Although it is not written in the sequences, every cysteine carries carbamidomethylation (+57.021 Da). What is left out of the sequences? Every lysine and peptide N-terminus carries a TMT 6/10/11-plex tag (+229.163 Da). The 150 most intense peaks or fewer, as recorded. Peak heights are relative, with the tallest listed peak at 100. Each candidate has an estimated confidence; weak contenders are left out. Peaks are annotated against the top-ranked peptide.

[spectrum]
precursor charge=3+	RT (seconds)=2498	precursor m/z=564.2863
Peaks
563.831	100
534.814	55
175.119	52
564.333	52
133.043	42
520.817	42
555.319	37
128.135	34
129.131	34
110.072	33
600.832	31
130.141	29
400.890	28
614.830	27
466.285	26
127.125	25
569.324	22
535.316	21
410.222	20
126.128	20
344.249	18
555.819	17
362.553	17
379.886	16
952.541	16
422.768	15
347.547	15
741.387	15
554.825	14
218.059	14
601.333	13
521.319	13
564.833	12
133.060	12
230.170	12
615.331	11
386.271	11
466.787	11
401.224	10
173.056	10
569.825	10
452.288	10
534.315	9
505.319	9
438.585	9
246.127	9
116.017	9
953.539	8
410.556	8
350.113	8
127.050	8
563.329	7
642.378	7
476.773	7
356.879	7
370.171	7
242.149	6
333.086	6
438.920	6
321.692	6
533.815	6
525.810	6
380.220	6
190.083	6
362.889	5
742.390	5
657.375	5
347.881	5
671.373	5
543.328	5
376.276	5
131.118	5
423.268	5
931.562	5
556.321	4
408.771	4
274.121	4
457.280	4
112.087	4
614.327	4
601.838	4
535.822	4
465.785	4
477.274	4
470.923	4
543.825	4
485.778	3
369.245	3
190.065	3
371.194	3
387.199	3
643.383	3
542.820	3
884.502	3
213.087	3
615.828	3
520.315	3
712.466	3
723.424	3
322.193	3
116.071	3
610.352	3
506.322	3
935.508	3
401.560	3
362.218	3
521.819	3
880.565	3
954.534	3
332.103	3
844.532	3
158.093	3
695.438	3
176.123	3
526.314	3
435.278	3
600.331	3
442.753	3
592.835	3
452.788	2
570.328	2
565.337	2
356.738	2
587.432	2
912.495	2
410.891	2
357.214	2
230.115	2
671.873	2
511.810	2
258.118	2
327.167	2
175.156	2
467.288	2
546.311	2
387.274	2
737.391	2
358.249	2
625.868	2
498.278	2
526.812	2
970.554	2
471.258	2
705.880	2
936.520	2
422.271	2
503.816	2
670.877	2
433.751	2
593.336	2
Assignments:
133.060  y(1)+
190.083  y(2)+
350.113  y(3)+
587.432  b(1)+
358.249  b(2)++
844.532  b(3)+
422.768  b(3)++
931.562  b(4)+
466.285  b(4)++
534.814  b(5)++
614.830  b(6)++
671.373  b(7)++
173.056  y(2)-NH3+
332.103  y(3)-H2O+
333.086  y(3)-NH3+
457.280  b(4)-H2O++
525.810  b(5)-H2O++
110.072  imm. H
133.043  imm. C(cam)
230.170  whole tag
126.128  reporter
127.125  reporter
128.135  reporter
129.131  reporter
130.141  reporter
423.268  b(3)++ iso1
466.787  b(4)++ iso1
467.288  b(4)++ iso2
526.314  b(5)-H2O++ iso1
526.812  b(5)-H2O++ iso2
535.316  b(5)++ iso1
535.822  b(5)++ iso2
615.331  b(6)++ iso1
615.828  b(6)++ iso2
671.873  b(7)++ iso1
Peptide matches:
* KQESHCICGN	99%
Modified residues: only the fixed ones | Precursor error: +2.3 ppm | Organism: Felis catus | Order not fixed by the main ion series: none

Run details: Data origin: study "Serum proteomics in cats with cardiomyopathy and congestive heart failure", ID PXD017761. Species: Felis catus. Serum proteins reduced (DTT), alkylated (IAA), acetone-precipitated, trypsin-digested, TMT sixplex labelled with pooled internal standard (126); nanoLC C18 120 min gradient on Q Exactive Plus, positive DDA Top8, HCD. Sample conditions: material: serum. Digestion of the proteins employed trypsin.